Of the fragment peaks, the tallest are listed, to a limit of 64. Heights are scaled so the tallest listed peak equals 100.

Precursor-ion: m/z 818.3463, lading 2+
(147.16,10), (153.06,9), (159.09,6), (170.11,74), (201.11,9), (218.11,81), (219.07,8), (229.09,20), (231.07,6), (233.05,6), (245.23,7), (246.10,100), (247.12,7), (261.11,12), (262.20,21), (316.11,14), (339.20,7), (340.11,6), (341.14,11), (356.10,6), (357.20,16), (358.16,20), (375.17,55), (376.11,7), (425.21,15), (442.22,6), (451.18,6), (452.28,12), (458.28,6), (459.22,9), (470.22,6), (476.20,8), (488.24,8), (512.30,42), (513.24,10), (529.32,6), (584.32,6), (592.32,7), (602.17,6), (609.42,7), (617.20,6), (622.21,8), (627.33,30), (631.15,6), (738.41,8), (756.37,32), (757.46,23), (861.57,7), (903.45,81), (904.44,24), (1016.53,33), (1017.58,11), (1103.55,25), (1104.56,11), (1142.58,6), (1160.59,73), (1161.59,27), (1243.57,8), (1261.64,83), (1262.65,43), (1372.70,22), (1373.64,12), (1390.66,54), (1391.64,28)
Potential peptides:
- NMETGSIFEDSYDK | 0.99
Precursor error: +0.6 ppm; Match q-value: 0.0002; Protein match: FAD-dependent pyridine nucleotide-disulphide oxidoreductase (Ccel_2483, B8I646); Neutral mass: 1634.678 Da; Order taken from the database: N1-M2
Identified fragments: y_1 147.16, a_2 218.11, b_2-NH3 229.09, y_2-NH3 245.23, b_2 246.10, y_2 262.20, b_3-H2O 357.20, b_3-NH3 358.16, b_3 375.17, b_3 isotope 376.11, y_3 425.21, y_7^2 452.28, b_4-H2O 458.28, b_4-NH3 459.22, b_4 476.20, y_4 512.30, y_4 isotope 513.24, a_6 592.32, b_6-H2O 602.17, y_5-H2O 609.42, y_5 627.33, y_6-H2O 738.41, y_6 756.37, y_7 903.45, y_7 isotope 904.44, y_8 1016.53, y_8 isotope 1017.58, y_9 1103.55, y_9 isotope 1104.56, y_10-H2O 1142.58, y_10 1160.59, y_10 isotope 1161.59, y_11-H2O 1243.57, y_11 1261.64, y_11 isotope 1262.65, y_12-H2O 1372.70, y_12 1390.66, y_12 isotope 1391.64

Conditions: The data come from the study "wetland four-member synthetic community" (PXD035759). Recorded for this sample: organism: Ruminiclostridium cellulolyticum + Desulfovibrio vulgaris + Methanospirillum hungatei + Methanosaeta concilii; strain: H10 + Hildenborough + JF-1 + GP6; material: cells (quad-culture cell pellet); medium: modified VM medium with 10 g/L cellulose. The peptides come from proteins digested with trypsin. The spectra come from LTQ Orbitrap Elite, and fragmentation was by HCD. MS2 resolution: low (0.5 m/z tolerance).